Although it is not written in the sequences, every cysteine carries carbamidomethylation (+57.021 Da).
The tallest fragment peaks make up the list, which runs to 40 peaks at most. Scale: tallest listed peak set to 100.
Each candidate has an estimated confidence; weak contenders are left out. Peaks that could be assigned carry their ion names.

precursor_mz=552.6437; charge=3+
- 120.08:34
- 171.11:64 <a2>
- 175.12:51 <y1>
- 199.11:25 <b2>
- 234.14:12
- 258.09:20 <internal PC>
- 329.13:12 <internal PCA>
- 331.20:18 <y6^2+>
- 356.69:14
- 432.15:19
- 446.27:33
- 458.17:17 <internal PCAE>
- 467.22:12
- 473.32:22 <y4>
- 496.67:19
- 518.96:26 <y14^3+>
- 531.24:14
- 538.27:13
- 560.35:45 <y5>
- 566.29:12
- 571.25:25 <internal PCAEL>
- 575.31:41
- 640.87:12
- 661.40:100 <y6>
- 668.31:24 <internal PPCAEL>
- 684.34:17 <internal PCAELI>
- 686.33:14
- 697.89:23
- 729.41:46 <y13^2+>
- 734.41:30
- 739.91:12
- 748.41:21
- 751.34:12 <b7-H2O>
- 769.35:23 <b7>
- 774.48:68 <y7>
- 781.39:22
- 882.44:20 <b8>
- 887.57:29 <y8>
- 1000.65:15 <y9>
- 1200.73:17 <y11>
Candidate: TPPCAELIITSGIKR
Match confidence: 0.99
Runners-up: nothing close
Formula: C72H126N20O22S
Bonds covered: 10 of 14
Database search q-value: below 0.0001
Protein: Riboflavin biosynthesis protein RibD (BATR1942_09520, A0ABN3ZES1)
Species: Bacillus atrophaeus
Neutral mass: 1654.909 Da

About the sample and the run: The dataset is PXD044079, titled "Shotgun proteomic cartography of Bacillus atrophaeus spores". Biological source: Bacillus atrophaeus ATCC 9372. The sample: strain: ATCC 9372; material: spores; extract: SDS-PAGE single band, trypsin digest. The peptides come from proteins digested with trypsin. For these measurements the instrument was Q Exactive HF.